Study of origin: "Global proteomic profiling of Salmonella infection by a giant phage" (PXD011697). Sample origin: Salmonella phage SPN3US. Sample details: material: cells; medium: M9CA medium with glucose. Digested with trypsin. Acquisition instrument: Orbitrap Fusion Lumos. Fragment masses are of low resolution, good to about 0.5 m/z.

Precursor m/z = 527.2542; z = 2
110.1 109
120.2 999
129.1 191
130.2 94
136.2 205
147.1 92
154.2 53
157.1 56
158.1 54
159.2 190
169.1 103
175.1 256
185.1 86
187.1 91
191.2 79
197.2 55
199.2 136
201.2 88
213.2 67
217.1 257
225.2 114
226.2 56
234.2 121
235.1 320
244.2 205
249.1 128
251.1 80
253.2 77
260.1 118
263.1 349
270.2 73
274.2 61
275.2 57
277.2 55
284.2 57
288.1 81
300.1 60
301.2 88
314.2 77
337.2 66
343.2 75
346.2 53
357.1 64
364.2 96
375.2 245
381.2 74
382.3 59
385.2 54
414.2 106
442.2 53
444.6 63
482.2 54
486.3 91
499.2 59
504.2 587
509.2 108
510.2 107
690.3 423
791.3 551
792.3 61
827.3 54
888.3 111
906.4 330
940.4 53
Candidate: FDTWETVR
Certainty: near certain, 99%
Modified residues: none
Formula: C48H68N12O15
Monoisotopic mass: 1052.4927 Da
Precursor error: +1.1 ppm
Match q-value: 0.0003
Neutral mass: 1052.494 Da
Annotation: 157.1: y1-H2O, 159.2: W immonium, 175.1: y1, 235.1: a2, 263.1: b2, 274.2: y2, 346.2: b3-H2O, 364.2: b3, 375.2: y3, 486.3: y4-H2O, 504.2: y4, 690.3: y5, 791.3: y6, 792.3: y6 isotope, 906.4: y7